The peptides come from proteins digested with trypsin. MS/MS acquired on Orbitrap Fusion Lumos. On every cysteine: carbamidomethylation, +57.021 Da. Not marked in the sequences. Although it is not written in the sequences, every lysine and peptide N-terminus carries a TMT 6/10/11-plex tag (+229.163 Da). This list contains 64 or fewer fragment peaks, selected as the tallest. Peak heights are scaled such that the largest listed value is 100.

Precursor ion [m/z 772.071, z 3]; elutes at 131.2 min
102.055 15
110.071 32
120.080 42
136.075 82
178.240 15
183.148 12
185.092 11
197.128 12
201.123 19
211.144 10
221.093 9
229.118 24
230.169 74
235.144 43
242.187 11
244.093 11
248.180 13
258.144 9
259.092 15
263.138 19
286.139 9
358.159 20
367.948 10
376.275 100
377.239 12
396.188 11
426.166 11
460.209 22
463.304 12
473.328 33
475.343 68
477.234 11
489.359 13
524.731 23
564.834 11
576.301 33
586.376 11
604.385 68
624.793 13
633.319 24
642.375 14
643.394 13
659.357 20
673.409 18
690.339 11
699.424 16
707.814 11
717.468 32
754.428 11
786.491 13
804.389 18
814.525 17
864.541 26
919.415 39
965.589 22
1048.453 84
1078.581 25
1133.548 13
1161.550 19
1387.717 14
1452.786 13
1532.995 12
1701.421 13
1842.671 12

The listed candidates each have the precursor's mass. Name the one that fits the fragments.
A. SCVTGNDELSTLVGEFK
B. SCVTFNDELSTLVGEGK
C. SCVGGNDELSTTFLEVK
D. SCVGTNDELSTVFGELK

Answer C: SCVGGNDELSTTFLEVK.

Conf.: 0.99
Ions assigned:
y1: 376.28
b8: 1048.45
tag ion: 230.17
y3: 604.39
y2: 475.34
imm F: 120.08
b7: 919.42
b3: 576.30
y4: 717.47
y5: 864.54
int(EV): 229.12
b4: 633.32
y6: 965.59
int(DEL): 358.16
b9: 1161.55
int(LS): 201.12
b6: 804.39
imm E: 102.06
a9: 1133.55
b5: 690.34
y3-18: 586.38
b2: 477.23